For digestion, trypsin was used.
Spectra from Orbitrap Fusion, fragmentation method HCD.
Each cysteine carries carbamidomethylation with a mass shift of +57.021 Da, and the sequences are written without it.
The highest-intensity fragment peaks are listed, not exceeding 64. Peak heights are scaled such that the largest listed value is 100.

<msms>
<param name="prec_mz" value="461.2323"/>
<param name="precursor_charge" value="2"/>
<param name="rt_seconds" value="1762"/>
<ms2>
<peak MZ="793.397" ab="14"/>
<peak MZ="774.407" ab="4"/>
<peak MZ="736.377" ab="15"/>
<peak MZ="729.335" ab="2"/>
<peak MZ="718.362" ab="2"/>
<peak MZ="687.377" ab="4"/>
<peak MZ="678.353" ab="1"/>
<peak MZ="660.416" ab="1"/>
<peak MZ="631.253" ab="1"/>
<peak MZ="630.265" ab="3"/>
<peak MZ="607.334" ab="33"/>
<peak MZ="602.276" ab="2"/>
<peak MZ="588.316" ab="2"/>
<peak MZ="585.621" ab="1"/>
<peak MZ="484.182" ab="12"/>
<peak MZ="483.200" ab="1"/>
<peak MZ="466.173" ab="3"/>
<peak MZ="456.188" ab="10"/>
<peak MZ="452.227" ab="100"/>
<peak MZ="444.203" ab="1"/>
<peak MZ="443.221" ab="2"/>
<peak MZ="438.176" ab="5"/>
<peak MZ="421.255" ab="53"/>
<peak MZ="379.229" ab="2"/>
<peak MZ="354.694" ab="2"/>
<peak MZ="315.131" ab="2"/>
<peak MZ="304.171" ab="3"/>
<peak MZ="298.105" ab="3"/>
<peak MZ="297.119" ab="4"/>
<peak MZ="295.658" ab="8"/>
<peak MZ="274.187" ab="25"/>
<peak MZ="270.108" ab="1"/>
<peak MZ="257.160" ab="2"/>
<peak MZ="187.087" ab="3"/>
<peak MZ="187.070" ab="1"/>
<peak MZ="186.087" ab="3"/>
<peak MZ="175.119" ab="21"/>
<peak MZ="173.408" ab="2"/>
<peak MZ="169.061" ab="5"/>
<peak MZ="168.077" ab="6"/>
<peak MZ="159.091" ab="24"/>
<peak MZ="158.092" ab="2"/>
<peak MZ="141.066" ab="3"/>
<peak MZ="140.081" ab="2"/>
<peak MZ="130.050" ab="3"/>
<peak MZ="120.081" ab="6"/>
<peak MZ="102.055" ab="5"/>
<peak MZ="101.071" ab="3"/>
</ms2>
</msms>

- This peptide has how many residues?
  It has 7 residues.

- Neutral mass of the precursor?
  A neutral mass of 920.450 Da follows from (m/z − 1.00728) × 2.

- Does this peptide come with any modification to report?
  No modifications to list.

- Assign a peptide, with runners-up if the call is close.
  1. QGEWFVR, 0.99

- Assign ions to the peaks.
  a1 101.071 | imm(E) 102.055 | imm(F) 120.081 | a2 158.092 | imm(W) 159.091 | b2-H2O 168.077 | b2-NH3 169.061 | y1 175.119 | b2 186.087 | internal-GE 187.070 | y2-NH3 257.160 | y2 274.187 | y4-NH3^2+ 295.658 | b3-H2O 297.119 | b3-NH3 298.105 | y4^2+ 304.171 | b3 315.131 | y3 421.255 | precursor-H2O^2+ 452.227 | b4-H2O 483.200 | b4-NH3 484.182 | y4 607.334 | b5-H2O 630.265 | b5-NH3 631.253 | y5-H2O 718.362 | b6-H2O 729.335 | y5 736.377 | y6 793.397

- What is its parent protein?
  Uncharacterized protein (FEAC_21580, A0A0D8FUY4), residues 121 to 127.

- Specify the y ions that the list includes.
  y1, y2, y3, y4, y5 and y6.

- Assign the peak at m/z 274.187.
  The ion y2 gives the peak at m/z 274.187; it corresponds to the last 2 residues (VR), charge 1+.